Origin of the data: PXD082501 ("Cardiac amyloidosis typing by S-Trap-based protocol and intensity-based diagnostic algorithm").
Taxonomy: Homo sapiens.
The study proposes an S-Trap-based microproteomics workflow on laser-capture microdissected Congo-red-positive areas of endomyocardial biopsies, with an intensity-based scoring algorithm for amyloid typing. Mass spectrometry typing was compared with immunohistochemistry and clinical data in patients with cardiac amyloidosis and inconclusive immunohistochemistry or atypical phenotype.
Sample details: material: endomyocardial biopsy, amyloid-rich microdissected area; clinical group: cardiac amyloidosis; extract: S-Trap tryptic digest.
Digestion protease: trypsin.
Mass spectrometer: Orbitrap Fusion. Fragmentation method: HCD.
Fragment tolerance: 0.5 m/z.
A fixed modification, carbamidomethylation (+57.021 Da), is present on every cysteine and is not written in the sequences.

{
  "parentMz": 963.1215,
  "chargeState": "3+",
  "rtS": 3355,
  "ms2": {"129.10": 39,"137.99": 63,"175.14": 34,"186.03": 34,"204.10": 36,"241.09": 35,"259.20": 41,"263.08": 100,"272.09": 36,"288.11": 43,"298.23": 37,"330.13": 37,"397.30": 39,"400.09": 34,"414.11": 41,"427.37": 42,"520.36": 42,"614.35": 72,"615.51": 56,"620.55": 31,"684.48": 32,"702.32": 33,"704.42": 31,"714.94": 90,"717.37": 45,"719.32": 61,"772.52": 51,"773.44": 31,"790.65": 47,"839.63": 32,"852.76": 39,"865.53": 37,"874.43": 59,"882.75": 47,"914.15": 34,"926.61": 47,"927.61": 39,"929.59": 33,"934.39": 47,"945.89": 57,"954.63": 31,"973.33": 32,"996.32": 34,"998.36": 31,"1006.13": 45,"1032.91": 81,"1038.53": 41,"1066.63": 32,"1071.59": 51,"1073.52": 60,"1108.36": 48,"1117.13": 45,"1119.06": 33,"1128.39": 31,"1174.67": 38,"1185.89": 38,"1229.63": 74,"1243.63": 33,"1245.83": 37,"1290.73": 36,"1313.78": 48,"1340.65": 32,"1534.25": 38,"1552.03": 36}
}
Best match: EEAAVATEAASQN[Deamidated]GEDLENLDDPEKLK (confidence 60%); EEAAVATEAASQNGEDLENLDDPEKLK picked at isotope +1 (confidence 10%)
Measured neutral mass: 2886.343 Da
Peak identities, taking the likeliest candidate:
129.10 → y1-H2O
259.20 → b2
330.13 → b3
614.35 → y5
865.53 → y15++
929.59 → y16++
973.33 → y17++
1071.59 → y9
1108.36 → y20++
1313.78 → y11